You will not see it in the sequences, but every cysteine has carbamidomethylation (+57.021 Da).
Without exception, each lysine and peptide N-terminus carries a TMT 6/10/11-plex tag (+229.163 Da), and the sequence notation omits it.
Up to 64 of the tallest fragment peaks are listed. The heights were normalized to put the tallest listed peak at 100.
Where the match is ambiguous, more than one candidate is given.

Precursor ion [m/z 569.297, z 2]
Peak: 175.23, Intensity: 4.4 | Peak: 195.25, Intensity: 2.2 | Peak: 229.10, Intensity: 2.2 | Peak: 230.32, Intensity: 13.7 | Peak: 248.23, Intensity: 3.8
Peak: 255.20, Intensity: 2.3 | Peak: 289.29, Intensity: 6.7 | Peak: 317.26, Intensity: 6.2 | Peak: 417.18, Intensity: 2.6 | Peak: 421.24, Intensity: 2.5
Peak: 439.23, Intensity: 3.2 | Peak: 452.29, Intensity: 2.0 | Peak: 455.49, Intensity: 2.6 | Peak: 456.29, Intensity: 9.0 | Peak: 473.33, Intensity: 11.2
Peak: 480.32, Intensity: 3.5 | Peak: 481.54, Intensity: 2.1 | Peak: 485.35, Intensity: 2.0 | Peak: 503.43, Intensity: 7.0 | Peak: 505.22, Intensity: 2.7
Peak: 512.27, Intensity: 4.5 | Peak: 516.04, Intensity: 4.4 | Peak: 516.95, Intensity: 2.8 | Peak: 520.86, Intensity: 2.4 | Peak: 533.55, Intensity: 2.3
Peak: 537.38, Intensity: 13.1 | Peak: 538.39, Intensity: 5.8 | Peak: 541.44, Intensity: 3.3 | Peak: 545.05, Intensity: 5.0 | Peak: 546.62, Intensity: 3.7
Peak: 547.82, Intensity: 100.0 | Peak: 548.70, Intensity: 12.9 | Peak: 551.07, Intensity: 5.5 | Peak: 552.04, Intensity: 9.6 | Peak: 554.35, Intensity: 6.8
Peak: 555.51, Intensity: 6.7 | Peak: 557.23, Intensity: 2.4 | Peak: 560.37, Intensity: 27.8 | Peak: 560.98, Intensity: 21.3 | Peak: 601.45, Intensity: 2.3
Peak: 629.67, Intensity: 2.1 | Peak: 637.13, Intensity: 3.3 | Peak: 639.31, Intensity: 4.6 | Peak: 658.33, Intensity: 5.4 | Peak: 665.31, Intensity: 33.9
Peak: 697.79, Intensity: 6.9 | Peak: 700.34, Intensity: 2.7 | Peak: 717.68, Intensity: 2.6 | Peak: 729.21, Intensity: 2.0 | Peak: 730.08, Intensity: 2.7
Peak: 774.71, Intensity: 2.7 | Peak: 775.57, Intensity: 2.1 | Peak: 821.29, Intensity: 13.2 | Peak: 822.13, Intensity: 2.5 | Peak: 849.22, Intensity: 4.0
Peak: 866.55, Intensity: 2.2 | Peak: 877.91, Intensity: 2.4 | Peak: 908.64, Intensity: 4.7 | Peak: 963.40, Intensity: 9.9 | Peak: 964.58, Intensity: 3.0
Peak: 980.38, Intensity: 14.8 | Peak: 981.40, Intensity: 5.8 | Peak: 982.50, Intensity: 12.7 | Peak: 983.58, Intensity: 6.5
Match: SYGQPSNR
How sure: confident
Molecular formula: C45[13C]4H77N14[15N]O16
Calculated monoisotopic mass: 1136.5777 Da
Intensity explained: 31%
Observed mass: 1136.579 Da
Peptide ends: one end was not made by the enzyme
Order taken from the database: P5-N7
Assigned peaks: 175.23 is y1, 317.26 is b1, 452.29 is a2, 456.29 is y4-NH3, 473.33 is y4, 480.32 is b2, 537.38 is b3, 538.39 is b3 iso1, 560.37 is parent-H2O^2, 601.45 is y5, 658.33 is y6, 665.31 is b4, 821.29 is y7, 822.13 is y7 iso1, 963.40 is b7, 964.58 is b7 iso1

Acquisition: Species: Paratrimastix pyriformis. The sample: material: cells; tmt channels: differential centrifugation subcellular fractions (LOPIT). Protease: trypsin. Note that the data were acquired on Orbitrap Fusion with CID fragmentation. MS2 resolution: low (0.5 m/z tolerance).